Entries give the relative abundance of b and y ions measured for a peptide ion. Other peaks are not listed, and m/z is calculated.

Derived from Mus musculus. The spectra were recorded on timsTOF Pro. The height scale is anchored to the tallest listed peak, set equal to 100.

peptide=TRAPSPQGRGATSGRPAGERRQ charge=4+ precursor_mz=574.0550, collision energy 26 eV
<peaks>
> 813.433:59% <y7>
> 795.411:46% <b8>
> 740.890:83% <b15++>
> 662.839:43% <b14++>
> 645.343:78% <y5>
> 513.278:100% <b5>
> 504.770:94% <b10++>
> 485.270:52% <y8++>
> 476.260:86% <b9++>
> 459.279:9% <y3>
> 407.220:82% <y7++>
</peaks>

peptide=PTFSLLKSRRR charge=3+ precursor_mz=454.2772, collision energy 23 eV
<peaks>
> 632.386:55% <y10++>
> 593.856:32% <b10++>
> 581.862:100% <y9++>
> 574.353:4% <y4>
> 508.328:36% <y8++>
> 487.321:15% <y3>
> 464.812:33% <y7++>
> 351.728:36% <y5++>
> 331.220:37% <y2>
</peaks>

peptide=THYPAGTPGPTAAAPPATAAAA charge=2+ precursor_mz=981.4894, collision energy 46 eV
<peaks>
> 983.516:100% <y12>
> 882.410:8% <b9>
> 811.431:40% <y10>
> 740.394:43% <y9>
> 728.336:86% <b7>
> 669.357:53% <y8>
> 572.304:61% <y7>
> 404.214:47% <y5>
> 402.177:61% <b3>
</peaks>

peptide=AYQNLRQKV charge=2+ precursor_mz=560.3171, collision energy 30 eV
<peaks>
> 1002.548:68% <b8>
> 885.526:100% <y7>
> 874.453:94% <b7>
> 757.468:52% <y6>
> 374.240:77% <y3>
</peaks>

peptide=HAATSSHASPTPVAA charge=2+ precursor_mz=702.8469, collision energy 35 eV
<peaks>
> 1048.481:24% <b11>
> 1024.506:10% <y11>
> 850.442:12% <y9>
> 850.380:32% <b9>
> 763.348:38% <b8>
> 713.383:32% <y8>
> 692.311:39% <b7>
> 642.346:22% <y7>
> 555.314:41% <y6>
> 555.252:23% <b6>
> 468.220:23% <b5>
> 458.261:6% <y5>
> 357.213:100% <y4>
</peaks>

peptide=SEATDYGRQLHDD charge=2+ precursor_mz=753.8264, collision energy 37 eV
<peaks>
> 1008.438:36% <b9>
> 1003.459:59% <y8>
> 880.380:22% <b8>
> 840.396:34% <y7>
> 783.374:22% <y6>
> 667.257:38% <b6>
> 627.273:51% <y5>
> 504.194:19% <b5>
> 499.215:33% <y4>
> 389.167:45% <b4>
> 386.131:100% <y3>
</peaks>